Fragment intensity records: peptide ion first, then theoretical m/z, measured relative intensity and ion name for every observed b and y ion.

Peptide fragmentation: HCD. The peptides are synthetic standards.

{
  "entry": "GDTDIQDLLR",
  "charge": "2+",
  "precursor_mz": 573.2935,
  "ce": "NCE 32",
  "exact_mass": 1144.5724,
  "peaks": [[173.056, 10, "b2+"], [175.119, 36, "y1+"], [274.103, 8, "b3+"], [288.203, 18, "y2+"], [389.130, 16, "b4+"], [401.287, 16, "y3+"], [516.314, 42, "y4+"], [644.373, 100, "y5+"], [757.457, 35, "y6+"], [872.484, 32, "y7+"], [973.531, 9, "y8+"]]
}

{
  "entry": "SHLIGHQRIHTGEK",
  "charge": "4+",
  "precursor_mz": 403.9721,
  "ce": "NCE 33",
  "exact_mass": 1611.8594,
  "peaks": [[147.113, 33, "y1+"], [167.092, 19, "y3++"], [225.098, 100, "b2+"], [333.177, 27, "y3+"], [338.182, 25, "b3+"], [369.200, 23, "y9+++"], [388.207, 13, "y10+++"], [434.225, 30, "y4+"], [465.257, 13, "b8++"], [484.767, 28, "y8++"], [581.807, 70, "y10++"], [638.349, 16, "y11++"]]
}

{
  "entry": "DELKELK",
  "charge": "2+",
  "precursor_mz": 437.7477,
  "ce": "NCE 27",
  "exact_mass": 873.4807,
  "peaks": [[147.113, 42, "y1+"], [245.077, 82, "b2+"], [260.197, 75, "y2+"], [315.713, 27, "y5++"], [358.161, 13, "b3+"], [380.234, 23, "y6++"], [389.239, 20, "y3+"], [486.256, 10, "b4+"], [517.334, 49, "y4+"], [615.298, 54, "b5+"], [630.419, 100, "y5+"], [728.383, 22, "b6+"], [759.461, 4, "y6+"]]
}

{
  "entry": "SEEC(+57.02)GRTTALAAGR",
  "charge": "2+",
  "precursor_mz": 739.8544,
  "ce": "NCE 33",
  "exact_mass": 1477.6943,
  "peaks": [[175.119, 41, "y1+"], [217.082, 30, "b2+"], [232.140, 13, "y2+"], [303.178, 17, "y3+"], [346.124, 14, "b3+"], [374.215, 22, "y4+"], [458.770, 3, "y9++"], [487.299, 21, "y5+"], [496.709, 8, "b9++"], [506.155, 4, "b4+"], [553.251, 6, "b10++"], [558.336, 13, "y6+"], [567.296, 84, "y11++"], [588.769, 4, "b11++"], [631.817, 100, "y12++"], [659.383, 18, "y7+"], [696.338, 4, "y13++"], [719.278, 13, "b6+"], [760.431, 48, "y8+"], [820.325, 4, "b7+"], [992.410, 20, "b9+"], [1105.494, 21, "b10+"], [1176.531, 22, "b11+"], [1247.568, 16, "b12+"], [1304.590, 20, "b13+"]]
}

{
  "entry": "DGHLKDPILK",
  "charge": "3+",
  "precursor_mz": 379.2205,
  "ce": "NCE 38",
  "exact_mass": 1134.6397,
  "peaks": [[147.113, 65, "y1+"], [173.056, 3, "b2+"], [235.670, 14, "y4++"], [260.197, 65, "y2+"], [276.150, 12, "b5++"], [310.115, 100, "b3+"], [333.664, 3, "b6++"], [373.281, 14, "y3+"], [382.190, 5, "b7++"], [423.199, 17, "b4+"], [470.334, 23, "y4+"], [551.294, 10, "b5+"], [666.321, 9, "b6+"], [713.456, 2, "y6+"], [763.373, 2, "b7+"]]
}

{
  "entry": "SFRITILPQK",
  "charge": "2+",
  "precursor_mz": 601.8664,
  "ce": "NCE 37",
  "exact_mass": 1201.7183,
  "peaks": [[147.113, 17, "y1+"], [235.108, 3, "b2+"], [275.171, 9, "y2+"], [303.174, 1, "b5++"], [359.716, 1, "b6++"], [372.224, 51, "y3+"], [391.209, 8, "b3+"], [416.258, 1, "b7++"], [485.308, 5, "y4+"], [504.293, 2, "b4+"], [605.341, 17, "b5+"], [699.440, 2, "y6+"], [718.425, 60, "b6+"], [831.509, 100, "b7+"], [928.561, 1, "b8+"], [1056.620, 11, "b9+"]]
}

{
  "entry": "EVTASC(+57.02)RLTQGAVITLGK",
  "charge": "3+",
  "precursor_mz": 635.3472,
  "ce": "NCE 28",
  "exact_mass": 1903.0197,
  "peaks": [[147.113, 10, "y1+"], [204.134, 7, "y2+"], [229.118, 15, "b2+"], [317.218, 5, "y3+"], [330.166, 2, "b3+"], [418.266, 11, "y4+"], [488.235, 2, "b5+"], [531.350, 11, "y5+"], [630.419, 11, "y6+"], [687.346, 2, "b13++"], [708.903, 18, "y13++"], [743.888, 6, "b14++"], [752.419, 68, "y14++"], [758.477, 24, "y8+"], [787.938, 41, "y15++"], [838.462, 100, "y16++"], [886.536, 6, "y9+"], [987.583, 3, "y10+"]]
}